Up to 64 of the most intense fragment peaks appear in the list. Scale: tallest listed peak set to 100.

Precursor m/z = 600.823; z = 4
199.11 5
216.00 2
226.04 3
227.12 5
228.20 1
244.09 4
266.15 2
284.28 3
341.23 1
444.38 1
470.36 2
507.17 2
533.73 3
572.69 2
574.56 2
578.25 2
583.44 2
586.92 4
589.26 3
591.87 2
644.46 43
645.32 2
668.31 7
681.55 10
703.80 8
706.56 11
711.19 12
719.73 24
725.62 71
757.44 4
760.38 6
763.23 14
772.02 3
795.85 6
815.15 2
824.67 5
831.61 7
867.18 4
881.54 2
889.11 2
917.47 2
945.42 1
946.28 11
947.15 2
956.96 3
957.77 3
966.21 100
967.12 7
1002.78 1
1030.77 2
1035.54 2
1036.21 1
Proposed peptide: IINEPTAAALAYGLDK[Label:13C(6)15N(2)]TDK[Label:13C(6)15N(2)]DEK[Label:13C(6)15N(2)] - near certain
Molecular formula: C86[13C]18H170N20[15N]6O37
Calculated mass: 2399.2646 Da
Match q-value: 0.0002
Protein: Chaperone protein DnaK (dnaK, A6QHC3)
Protein positions: 142-163
Taxon: Staphylococcus aureus
Order not shown by the fragments: P5-A7, A11-Y12, G13-D20, E21-K22
Fragment ions:
mz,ion
199.11,a2
227.12,b2
586.92,y10^2
644.46,y18^3
681.55,y19-H2O^3
703.80,y12^2
706.56,b20^3
719.73,y20-H2O^3 or y20-NH3^3
725.62,y20^3
760.38,y13^2
763.23,y21^3
795.85,y14^2
831.61,y15^2
966.21,y18^2
1030.77,y19^2

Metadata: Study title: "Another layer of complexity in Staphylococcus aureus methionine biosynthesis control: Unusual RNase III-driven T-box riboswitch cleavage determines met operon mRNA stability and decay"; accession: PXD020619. Sample from Staphylococcus aureus subsp. aureus str. Newman. Digestion of the proteins employed trypsin. Low-resolution MS/MS; allow 0.5 m/z on fragment masses.